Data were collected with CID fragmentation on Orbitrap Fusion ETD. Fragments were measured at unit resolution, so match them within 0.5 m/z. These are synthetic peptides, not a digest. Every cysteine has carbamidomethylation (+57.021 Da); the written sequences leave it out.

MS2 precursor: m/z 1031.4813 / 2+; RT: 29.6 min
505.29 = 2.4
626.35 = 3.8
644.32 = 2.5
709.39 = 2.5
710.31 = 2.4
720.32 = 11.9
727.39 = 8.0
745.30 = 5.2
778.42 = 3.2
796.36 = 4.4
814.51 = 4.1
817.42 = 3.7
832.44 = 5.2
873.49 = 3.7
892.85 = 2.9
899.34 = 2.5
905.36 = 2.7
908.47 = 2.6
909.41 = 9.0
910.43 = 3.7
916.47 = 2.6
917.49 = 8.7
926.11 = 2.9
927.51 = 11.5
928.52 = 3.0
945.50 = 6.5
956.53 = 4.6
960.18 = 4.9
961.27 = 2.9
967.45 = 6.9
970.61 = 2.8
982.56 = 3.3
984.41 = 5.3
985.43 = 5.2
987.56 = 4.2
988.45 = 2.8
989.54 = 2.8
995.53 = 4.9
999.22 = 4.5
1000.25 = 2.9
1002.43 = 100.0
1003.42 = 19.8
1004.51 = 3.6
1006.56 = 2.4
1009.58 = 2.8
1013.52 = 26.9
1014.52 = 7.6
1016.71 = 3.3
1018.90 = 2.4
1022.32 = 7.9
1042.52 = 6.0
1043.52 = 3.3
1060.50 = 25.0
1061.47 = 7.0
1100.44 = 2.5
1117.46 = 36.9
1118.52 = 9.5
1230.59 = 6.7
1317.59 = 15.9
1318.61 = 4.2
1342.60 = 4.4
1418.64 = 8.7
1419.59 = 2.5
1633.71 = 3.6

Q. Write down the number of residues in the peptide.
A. The peptide is 20 residues long.

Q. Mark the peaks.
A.
  505.29 y5
  720.32 y7 +SQ
  905.36 y9 +GQ
  1002.43 y10 +P
  1117.46 y11 +D
  1230.59 y12 +L
  1317.59 y13 +S
  1418.64 y14 +T
  1633.71 y16 +SQ
  817.42 y16++
  644.32 b6
  745.30 b7 +T
  832.44 b8 +S
  945.50 b9 +L
  1060.50 b10 +D
  1342.60 b13 +PGQ
  984.41 y10-H2O
  1100.44 y11-NH3
  626.35 b6-H2O
  727.39 b7-H2O
  814.51 b8-H2O
  927.51 b9-H2O
  1042.52 b10-H2O
  917.49 a9 or y18++
  1003.42 y10 isotope
  1061.47 b10 isotope
  1118.52 y11 isotope
  1318.61 y13 isotope
  1419.59 y14 isotope

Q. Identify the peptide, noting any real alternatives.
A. EVSLSQTSLDPGQSQEGDGK [0.99]

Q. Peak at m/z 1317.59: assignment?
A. The peak at m/z 1317.59 belongs to y13, i.e. the last 13 residues (SLDPGQSQEGDGK), charge 1+.

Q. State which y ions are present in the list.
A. y5, y7, y9, y10, y11, y12, y13, y14 and y16.

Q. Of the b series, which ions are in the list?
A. b6, b7, b8, b9, b10 and b13.